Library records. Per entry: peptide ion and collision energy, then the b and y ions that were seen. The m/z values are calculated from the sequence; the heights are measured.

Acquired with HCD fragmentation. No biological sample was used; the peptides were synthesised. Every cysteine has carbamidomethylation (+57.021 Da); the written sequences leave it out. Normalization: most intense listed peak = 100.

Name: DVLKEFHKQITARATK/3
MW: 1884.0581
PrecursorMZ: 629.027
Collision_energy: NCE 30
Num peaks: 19
147.113 40 y1
215.103 50 b2
444.767 10 y8++
499.277 50 b8++
508.814 40 y9++
563.306 50 b9++
577.344 20 y10++
585.324 10 b5
619.848 30 b10++
647.383 50 y6
650.878 30 y11++
670.372 20 b11++
715.399 70 y12++
760.468 50 y7
779.447 100 y13++
835.989 100 y14++
869.452 20 b7
888.526 60 y8
1016.621 10 y9

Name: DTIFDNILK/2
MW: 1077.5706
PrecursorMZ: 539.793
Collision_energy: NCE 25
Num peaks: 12
147.113 7 y1
217.082 34 b2
260.197 5 y2
330.166 9 b3
375.213 1 y6++
431.755 25 y7++
477.234 1 b4
487.324 5 y4
602.351 23 y5
749.419 100 y6
819.388 2 b7
862.503 36 y7

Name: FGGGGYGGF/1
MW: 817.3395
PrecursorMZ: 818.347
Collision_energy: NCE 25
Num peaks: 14
166.086 4 y1
223.108 11 y2
262.119 4 b3
280.129 23 y3
319.140 8 b4
376.162 28 b5
443.193 38 y4
500.214 22 y5
539.225 100 b6
557.235 15 y6
596.246 32 b7
614.257 38 y7
653.268 31 b8
671.278 30 y8

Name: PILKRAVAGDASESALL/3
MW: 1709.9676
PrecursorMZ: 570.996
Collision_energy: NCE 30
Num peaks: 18
132.102 93 y1
211.144 26 b2
245.186 55 y2
316.223 2 y3
324.228 9 b3
511.311 13 b10++
546.830 26 b11++
590.346 41 b12++
654.867 47 b13++
694.381 5 y14++
698.383 65 b14++
733.902 100 b15++
778.530 6 b7
790.444 27 b16++
849.567 5 b8
1021.615 5 b10
1092.652 4 b11
1466.796 2 b15

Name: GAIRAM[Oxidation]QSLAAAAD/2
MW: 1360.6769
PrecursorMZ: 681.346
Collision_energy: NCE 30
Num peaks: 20
129.066 2 b2
205.082 50 y2
276.119 21 y3
347.156 12 y4
372.695 2 b7++
416.211 23 b8++
418.193 10 y5
469.288 4 b5
472.753 54 b9++
508.271 100 b10++
543.790 46 b11++
579.308 12 b12++
616.324 5 b6
618.309 4 y7
744.382 15 b7
831.414 20 b8
944.498 45 b9
1015.535 50 b10
1086.572 34 b11
1157.609 18 b12

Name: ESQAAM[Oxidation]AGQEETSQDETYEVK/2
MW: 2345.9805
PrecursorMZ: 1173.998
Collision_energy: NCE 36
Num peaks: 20
147.113 48 y1
217.082 6 b2
246.181 85 y2
345.140 54 b3
375.224 40 y3
416.178 50 b4
487.215 48 b5
538.287 96 y4
634.250 12 b6
639.335 100 y5
768.377 83 y6
883.404 92 y7
1011.463 27 y8
1098.495 69 y9
1199.543 73 y10
1328.585 44 y11
1457.628 46 y12
1585.686 8 y13
1642.708 54 y14
1713.745 29 y15

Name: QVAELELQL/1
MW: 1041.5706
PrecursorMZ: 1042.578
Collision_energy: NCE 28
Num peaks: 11
228.134 20 b2
260.160 17 y2
299.171 15 b3
373.245 11 y3
428.214 51 b4
502.287 7 y4
541.298 42 b5
615.371 7 y5
670.341 100 b6
783.425 51 b7
911.483 32 b8

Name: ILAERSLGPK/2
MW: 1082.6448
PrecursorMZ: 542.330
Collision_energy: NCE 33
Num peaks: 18
147.113 5 y1
227.175 17 b2
244.166 15 y2
298.213 3 b3
301.187 14 y3
329.206 1 y6++
414.271 2 y4
429.246 12 y8++
485.788 46 y9++
501.303 3 y5
583.356 2 b5
657.404 8 y6
670.388 6 b6
783.472 10 b7
786.447 12 y7
840.494 44 b8
857.484 100 y8
970.568 39 y9

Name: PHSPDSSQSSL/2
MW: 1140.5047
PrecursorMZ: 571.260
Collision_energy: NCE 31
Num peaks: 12
132.102 56 y1
219.134 100 y2
235.119 81 b2
322.151 27 b3
418.680 17 b8++
462.196 35 b9++
534.231 25 b5
621.263 20 b6
708.295 27 b7
836.353 71 b8
923.385 30 b9
1010.417 15 b10